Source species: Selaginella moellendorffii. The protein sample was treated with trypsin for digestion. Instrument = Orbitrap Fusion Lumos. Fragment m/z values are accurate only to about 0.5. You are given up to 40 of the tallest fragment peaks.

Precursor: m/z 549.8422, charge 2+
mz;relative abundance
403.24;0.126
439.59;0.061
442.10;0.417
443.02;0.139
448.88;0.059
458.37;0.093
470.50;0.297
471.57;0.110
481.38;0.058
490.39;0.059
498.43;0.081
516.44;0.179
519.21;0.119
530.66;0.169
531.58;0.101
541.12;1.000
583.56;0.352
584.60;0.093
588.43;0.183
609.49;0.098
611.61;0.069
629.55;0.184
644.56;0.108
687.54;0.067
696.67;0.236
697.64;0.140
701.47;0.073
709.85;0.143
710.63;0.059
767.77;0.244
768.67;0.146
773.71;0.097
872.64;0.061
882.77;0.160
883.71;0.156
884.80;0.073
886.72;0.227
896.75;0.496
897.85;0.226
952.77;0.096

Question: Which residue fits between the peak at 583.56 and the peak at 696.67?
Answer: The match is leucine or isoleucine (L/I): gap 113.11, residue mass 113.08.

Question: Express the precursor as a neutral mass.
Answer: Applying (m/z − 1.00728) × 2 yields 1097.670 Da.

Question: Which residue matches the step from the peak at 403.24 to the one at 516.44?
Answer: Peak-to-peak difference 113.20; matches leucine or isoleucine (L/I), residue mass 113.08.

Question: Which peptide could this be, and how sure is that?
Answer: TTEAILPLLK [very high]

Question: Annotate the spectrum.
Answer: 470.50 is y4, 583.56 is y5, 696.67 is y6, 767.77 is y7, 896.75 is y8, 448.88 is y8 2+, 403.24 is b4, 516.44 is b5, 629.55 is b6, 952.77 is b9, 498.43 is b5-H2O, 611.61 is b6-H2O, 541.12 is precursor-H2O 2+, 471.57 is y4 iso1, 584.60 is y5 iso1, 697.64 is y6 iso1, 768.67 is y7 iso1, 897.85 is y8 iso1

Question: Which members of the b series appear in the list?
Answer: b4, b5, b6 and b9.

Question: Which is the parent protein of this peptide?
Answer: Uncharacterized protein (SELMODRAFT_173170, D8RQL0), residues 123 to 132 (not unique: other genes encoding it, 1).